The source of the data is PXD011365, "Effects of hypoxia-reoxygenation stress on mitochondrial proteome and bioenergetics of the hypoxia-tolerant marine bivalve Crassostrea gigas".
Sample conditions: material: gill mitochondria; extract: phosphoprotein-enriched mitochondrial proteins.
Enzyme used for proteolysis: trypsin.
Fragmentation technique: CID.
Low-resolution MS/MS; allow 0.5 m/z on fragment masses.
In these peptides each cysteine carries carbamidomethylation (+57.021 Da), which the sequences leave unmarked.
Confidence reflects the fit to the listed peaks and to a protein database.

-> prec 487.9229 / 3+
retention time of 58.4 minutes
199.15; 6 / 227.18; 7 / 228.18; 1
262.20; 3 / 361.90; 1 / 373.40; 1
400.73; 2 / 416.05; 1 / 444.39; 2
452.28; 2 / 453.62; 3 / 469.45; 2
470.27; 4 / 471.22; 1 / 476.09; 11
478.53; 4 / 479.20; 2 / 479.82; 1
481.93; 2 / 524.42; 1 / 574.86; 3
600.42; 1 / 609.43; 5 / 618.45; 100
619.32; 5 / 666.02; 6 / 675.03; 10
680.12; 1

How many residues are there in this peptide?
Number of residues: 13.

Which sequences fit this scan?
ILSTSEEHIGTFK - very strong, 99%

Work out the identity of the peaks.
574.86 = y10^2, 618.45 = y11^2, 675.03 = y12^2, 227.18 = b2, 609.43 = y11-H2O^2, 666.02 = y12-H2O^2, 199.15 = a2, 481.93 = parent-H2O^3

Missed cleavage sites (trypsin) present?
No missed sites.

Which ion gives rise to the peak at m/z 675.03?
Ion y12^2 is the peak at m/z 675.03: the last 12 residues (LSTSEEHIGTFK), charge 2+.

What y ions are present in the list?
y10, y11 and y12.

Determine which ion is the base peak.
The ion at m/z 618.45 is y11^2, corresponding to the last 11 residues (STSEEHIGTFK), charge 2+.